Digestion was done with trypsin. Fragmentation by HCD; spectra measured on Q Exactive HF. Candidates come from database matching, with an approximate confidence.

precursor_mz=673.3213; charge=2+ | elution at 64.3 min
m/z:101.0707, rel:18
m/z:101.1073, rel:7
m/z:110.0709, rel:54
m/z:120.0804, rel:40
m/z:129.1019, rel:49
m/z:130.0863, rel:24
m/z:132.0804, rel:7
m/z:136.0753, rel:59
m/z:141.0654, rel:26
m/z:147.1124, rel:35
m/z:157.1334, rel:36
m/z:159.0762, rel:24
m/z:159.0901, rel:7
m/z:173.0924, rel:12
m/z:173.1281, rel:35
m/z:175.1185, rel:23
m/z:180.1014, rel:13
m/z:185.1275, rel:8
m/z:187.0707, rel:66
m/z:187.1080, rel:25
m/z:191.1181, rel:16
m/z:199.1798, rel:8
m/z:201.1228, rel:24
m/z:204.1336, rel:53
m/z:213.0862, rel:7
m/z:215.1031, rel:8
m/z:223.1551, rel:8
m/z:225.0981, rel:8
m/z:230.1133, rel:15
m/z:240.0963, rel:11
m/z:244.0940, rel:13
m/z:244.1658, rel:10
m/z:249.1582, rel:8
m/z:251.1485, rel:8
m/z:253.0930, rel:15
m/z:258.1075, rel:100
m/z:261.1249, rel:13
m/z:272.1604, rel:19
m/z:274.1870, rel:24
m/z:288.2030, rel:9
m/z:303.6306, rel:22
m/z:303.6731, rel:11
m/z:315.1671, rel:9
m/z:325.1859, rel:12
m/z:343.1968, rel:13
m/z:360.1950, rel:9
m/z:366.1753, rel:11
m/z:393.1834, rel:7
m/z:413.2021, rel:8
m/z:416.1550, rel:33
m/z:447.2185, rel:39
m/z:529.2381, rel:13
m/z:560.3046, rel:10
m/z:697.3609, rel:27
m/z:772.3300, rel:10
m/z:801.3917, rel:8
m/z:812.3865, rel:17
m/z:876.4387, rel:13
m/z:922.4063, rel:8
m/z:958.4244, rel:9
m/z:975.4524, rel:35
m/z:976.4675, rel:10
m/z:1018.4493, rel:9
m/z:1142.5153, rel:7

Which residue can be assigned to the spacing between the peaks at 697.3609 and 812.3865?
The two peaks differ by 115.0256; this matches aspartate (D), residue mass 115.0269.

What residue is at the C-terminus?
That is lysine (K).

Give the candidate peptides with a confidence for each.
1. ADAIYDHINEGK, 99%

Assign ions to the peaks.
m/z 101.1073: immonium K
m/z 110.0709: immonium H
m/z 129.1019: y1-H2O
m/z 130.0863: y1-NH3
m/z 136.0753: immonium Y
m/z 147.1124: y1
m/z 157.1334: internal-AI-CO
m/z 159.0762: a2
m/z 185.1275: internal-AI
m/z 187.0707: b2
m/z 187.1080: y2-NH3
m/z 204.1336: y2
m/z 223.1551: internal-HI-CO
m/z 225.0981: internal-DH-CO
m/z 230.1133: a3
m/z 240.0963: b3-H2O
m/z 244.0940: internal-NE
m/z 251.1485: internal-HI
m/z 253.0930: internal-DH
m/z 258.1075: b3
m/z 315.1671: y3-H2O
m/z 366.1753: internal-DHI
m/z 416.1550: internal-YDH
m/z 447.2185: y4
m/z 529.2381: internal-IYDH
m/z 560.3046: y5
m/z 697.3609: y6
m/z 812.3865: y7
m/z 958.4244: y8-NH3
m/z 975.4524: y8
m/z 1142.5153: b10

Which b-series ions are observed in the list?
b2, b3 and b10.

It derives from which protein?
Cytochrome b-c1 complex subunit 9 (UQCR10, Q9UDW1, Homo sapiens), residues 40 to 51.

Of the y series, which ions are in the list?
y1, y2, y4, y5, y6, y7 and y8.

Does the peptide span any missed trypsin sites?
No site was missed.